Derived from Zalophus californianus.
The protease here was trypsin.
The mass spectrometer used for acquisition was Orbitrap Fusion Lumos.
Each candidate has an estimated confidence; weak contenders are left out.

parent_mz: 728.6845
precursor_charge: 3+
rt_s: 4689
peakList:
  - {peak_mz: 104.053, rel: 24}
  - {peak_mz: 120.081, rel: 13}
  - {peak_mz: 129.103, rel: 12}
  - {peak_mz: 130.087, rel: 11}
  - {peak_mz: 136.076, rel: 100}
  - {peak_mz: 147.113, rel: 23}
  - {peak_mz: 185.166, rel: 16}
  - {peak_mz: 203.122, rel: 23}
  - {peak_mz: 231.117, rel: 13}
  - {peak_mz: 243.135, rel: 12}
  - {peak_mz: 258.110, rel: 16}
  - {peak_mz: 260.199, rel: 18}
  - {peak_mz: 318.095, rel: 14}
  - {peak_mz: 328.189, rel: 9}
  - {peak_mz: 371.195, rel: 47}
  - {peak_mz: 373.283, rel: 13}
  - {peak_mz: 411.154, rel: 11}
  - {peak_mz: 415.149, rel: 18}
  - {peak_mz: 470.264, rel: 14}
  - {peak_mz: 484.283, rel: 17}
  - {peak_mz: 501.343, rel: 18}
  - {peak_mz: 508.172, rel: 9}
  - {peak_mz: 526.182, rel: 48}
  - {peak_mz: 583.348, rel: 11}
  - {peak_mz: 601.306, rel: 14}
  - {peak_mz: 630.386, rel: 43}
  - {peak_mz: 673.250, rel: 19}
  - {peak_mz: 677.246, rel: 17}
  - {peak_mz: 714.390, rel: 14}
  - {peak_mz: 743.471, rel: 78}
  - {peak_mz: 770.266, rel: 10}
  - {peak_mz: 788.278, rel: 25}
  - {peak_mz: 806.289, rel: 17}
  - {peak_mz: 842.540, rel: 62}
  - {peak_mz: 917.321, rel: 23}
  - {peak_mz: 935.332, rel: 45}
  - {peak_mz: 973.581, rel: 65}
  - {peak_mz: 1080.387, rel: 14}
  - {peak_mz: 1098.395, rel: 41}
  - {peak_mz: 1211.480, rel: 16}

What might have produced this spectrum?
EPSDDFDEYIMVIEQIIK (99%)

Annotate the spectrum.
104.05 (imm. M), 120.08 (imm. F), 129.10 (y1-H2O), 130.09 (y1-NH3), 136.08 (imm. Y), 147.11 (y1), 203.12 (int. MV-CO), 231.12 (int. MV), 243.14 (int. IE), 258.11 (int. EQ), 260.20 (y2), 318.10 (int. SDD), 371.20 (int. IEQ), 373.28 (y3), 411.15 (b4-H2O), 415.15 (int. PSDD), 470.26 (int. VIEQ), 484.28 (int. IEQI), 501.34 (y4), 526.18 (b5-H2O), 630.39 (y5), 673.25 (b6-H2O), 677.25 (int. PSDDFD), 743.47 (y6), 788.28 (b7-H2O), 806.29 (b7), 842.54 (y7), 917.32 (b8-H2O), 935.33 (b8), 973.58 (y8), 1080.39 (b9-H2O), 1098.40 (b9), 1211.48 (b10)